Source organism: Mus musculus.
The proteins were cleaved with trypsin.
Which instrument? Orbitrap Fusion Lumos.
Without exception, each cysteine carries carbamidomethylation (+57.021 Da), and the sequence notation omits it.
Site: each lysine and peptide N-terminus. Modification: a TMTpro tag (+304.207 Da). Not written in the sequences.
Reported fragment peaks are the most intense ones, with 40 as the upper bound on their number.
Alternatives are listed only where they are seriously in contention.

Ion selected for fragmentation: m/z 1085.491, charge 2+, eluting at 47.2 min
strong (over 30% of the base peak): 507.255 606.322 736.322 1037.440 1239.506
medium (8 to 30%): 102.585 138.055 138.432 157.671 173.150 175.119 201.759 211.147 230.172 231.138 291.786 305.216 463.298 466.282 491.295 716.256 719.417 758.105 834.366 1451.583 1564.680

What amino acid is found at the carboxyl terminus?
R (arginine).

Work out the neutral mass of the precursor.
A neutral mass of 2168.967 Da follows from (m/z − 1.00728) × 2.

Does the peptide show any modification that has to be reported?
No, there is none to report.

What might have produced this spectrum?
WDLPDSDWDNDSSSAR
Posterior probability: 99%

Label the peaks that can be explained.
ion	m/z
y5	507.255
b2	606.322
y7	736.322
y9	1037.440
y11	1239.506
whole tag	305.216
y1	175.119
b1	491.295
y13	1451.583
b3	719.417
y14	1564.680
int(PDSDWD)	716.256
int(LP)	211.147
a1	463.298

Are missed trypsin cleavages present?
There are none.

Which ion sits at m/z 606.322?
That peak, m/z 606.322, is b2: the first 2 residues (WD), charge 1+.